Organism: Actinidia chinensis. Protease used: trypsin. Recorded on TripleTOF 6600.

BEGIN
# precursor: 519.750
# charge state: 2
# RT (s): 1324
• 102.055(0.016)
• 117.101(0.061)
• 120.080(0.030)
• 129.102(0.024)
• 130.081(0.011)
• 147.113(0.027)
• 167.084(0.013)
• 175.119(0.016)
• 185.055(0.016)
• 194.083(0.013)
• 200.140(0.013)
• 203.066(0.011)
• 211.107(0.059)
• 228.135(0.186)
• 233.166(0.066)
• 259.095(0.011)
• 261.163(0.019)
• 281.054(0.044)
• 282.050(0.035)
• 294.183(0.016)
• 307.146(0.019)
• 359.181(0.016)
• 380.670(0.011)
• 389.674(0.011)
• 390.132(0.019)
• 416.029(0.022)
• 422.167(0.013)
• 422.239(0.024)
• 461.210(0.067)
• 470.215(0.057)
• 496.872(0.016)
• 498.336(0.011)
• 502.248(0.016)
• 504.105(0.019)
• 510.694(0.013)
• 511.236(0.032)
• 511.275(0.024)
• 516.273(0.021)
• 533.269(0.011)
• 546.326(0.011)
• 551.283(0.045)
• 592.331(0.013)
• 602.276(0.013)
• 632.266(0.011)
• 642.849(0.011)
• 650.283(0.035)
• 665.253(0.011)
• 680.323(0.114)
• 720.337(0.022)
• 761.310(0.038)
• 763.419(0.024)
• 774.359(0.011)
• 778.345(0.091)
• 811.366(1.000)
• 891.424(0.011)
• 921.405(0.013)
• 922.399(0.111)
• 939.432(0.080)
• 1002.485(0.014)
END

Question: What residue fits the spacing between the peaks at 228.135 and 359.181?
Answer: The two peaks differ by 131.046; this matches methionine (M), residue mass 131.040.

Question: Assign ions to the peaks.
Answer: 147.113 = y1, 294.183 = y2, 422.239 = y3, 551.283 = y4, 680.323 = y5, 811.366 = y6, 939.432 = y7, 470.215 = y7++, 228.135 = b2, 359.181 = b3, 129.102 = y1-H2O, 533.269 = y4-H2O, 921.405 = y7-H2O, 922.399 = y7-NH3, 461.210 = y7-H2O++, 211.107 = b2-NH3, 200.140 = a2, 511.236 = precursor-NH3++, 259.095 = int(EE), 390.132 = int(MEE), 102.055 = imm. E, 120.080 = imm. F

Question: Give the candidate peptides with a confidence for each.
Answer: VQMEEQFK
Confidence: very strong

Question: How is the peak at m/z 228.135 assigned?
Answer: The m/z 228.135 peak is b2, meaning the first 2 residues (VQ), charge 1+.

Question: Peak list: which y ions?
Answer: y1, y2, y3, y4, y5, y6 and y7.